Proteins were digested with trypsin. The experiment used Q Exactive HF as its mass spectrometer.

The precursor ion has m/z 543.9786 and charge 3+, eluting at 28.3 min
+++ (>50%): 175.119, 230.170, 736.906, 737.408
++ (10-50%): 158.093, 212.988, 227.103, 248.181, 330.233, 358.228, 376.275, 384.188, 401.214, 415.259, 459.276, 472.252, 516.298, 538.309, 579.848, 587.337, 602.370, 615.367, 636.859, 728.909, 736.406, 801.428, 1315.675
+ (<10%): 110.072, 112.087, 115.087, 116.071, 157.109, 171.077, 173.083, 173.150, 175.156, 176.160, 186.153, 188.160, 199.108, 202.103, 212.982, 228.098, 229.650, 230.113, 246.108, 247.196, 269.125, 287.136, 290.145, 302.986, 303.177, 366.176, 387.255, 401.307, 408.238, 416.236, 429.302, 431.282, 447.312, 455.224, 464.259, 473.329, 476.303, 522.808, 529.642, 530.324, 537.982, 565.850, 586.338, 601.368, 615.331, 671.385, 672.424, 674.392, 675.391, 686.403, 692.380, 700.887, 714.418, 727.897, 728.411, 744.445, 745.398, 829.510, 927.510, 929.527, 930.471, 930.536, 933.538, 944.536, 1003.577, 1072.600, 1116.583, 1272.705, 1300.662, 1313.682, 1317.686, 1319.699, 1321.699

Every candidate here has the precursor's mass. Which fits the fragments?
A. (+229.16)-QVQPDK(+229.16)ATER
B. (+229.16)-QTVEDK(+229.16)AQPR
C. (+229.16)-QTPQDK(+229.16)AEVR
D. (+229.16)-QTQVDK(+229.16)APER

D fits best.

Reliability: firm
Matched peaks:
  175.119 y1
  230.170 cleaved tag
  415.259 y5++
  801.428 b5
  358.228 b1
  384.188 y3-NH3
  636.859 y9++
  579.848 b6++
  587.337 b3
  615.367 b7++
  459.276 b2
  330.233 a1
  472.252 y4
  401.214 y3
  728.909 b9++ isotope
  158.093 y1-NH3
  538.309 prec-NH3+++
  112.087 immonium R-NH3
  728.411 b9++
  927.510 y6-NH3
  431.282 a2
  287.136 y2-NH3
  157.109 y1-H2O
  455.224 y4-NH3
  1272.705 y9
  686.403 b4
  944.536 y6
  464.259 y6-NH3++
  537.982 prec-H2O+++
  829.510 y5
  586.338 y8++